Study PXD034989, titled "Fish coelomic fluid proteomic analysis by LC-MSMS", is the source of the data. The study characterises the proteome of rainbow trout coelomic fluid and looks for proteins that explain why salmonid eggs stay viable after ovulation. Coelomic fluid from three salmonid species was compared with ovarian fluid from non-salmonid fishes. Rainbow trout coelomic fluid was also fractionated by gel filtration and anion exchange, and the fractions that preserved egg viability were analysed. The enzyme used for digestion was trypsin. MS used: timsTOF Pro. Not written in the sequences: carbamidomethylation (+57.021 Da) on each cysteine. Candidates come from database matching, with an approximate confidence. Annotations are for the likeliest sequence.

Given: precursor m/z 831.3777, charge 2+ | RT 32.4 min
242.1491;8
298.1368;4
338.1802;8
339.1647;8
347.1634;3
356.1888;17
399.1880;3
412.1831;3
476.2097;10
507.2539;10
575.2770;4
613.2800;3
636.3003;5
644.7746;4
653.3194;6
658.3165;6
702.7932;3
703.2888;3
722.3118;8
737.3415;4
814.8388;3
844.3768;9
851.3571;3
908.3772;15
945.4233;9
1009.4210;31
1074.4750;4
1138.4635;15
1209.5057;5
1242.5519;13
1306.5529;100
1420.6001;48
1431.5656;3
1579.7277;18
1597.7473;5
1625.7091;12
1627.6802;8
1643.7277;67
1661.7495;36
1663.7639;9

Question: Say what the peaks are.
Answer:
1306.5529: y12+
1420.6001: y13+
1009.4210: y9+
356.1888: b3+
1138.4635: y10+
908.3772: y8+
1242.5519: y12-CH4SO+
476.2097: y4+
507.2539: b5-NH3+
945.4233: y9-CH4SO+
844.3768: y8-CH4SO+
338.1802: b3-H2O+
339.1647: b3-NH3+
722.3118: y6+
242.1491: b2+
658.3165: y6-CH4SO+
653.3194: b6+
1209.5057: y11+
636.3003: b6-NH3+
644.7746: y12-H2O++
575.2770: y5+
298.1368: int PAE
737.3415: b7-NH3+
399.1880: int PAET
347.1634: y3+
851.3571: y7+
412.1831: int NPAE

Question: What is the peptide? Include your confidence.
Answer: QLNPAETGEM(ox)VEGDR [very strong]

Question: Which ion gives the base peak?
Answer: The ion observed at m/z 1306.5529 is y12+. It represents the last 12 residues (PAETGEMVEGDR), charge 1+.

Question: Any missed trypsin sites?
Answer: Zero missed sites.

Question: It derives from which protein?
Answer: C1 inhibitor (c1 Inh, Q70W32, Oncorhynchus mykiss), residues 157 to 171 (shared; other genes: 2).